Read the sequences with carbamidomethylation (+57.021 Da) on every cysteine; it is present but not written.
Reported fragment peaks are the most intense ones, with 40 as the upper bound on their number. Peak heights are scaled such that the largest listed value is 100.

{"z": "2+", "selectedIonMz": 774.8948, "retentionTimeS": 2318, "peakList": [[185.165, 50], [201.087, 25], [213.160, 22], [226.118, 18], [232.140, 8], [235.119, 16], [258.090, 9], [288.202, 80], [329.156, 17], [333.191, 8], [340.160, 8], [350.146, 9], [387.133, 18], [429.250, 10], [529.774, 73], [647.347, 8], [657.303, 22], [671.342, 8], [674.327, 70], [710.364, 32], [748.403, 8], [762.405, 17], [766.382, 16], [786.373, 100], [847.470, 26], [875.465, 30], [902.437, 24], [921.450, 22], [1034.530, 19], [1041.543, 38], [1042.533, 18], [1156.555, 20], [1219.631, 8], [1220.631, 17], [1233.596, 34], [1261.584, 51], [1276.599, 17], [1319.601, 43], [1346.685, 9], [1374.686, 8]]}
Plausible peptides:
1. LVYDREVPCELR, confident, 99%
Chemical formula: C67H109N19O21S
Theoretical neutral mass: 1547.7766 Da
Share of listed intensity explained: 56%
Bond coverage: 5 of 11
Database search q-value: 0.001
From protein: Spindle assembly abnormal protein 6 N-terminal domain-containing protein (LMXM_36_6640, E9AUA0)
Location: 28-39
Protein's organism: Leishmania mexicana
Neutral mass: 1547.775 Da
Residues the ladder does not order: L1-V2, Y3-D4, E6-V7, P8-E10, L11-R12
Fragment matches: 185.17 (a2); 213.16 (b2); 258.09 (internal PC); 288.20 (y2); 387.13 (internal PCE); 529.77 (y8²⁺); 647.35 (b5); 657.30 (y5-NH3); 674.33 (y5); 766.38 (p-NH3²⁺); 847.47 (a7); 875.47 (b7); 902.44 (y7); 1233.60 (a10); 1261.58 (b10); 1319.60 (y10-NH3)

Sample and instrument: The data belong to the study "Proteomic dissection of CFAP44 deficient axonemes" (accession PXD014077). Sample source (organism): Leishmania mexicana MHOM/GT/2001/U1103. The sample: strain: MHOM/GT/2001/U1103 Cas9 T7; material: flagellar skeletons (axonemes) of promastigotes; genotype: parental (Cas9 T7); extract: detergent- and salt-insoluble flagellar skeleton fraction. Proteolysis: trypsin. Mass spectrometer Q Exactive, fragmentation HCD.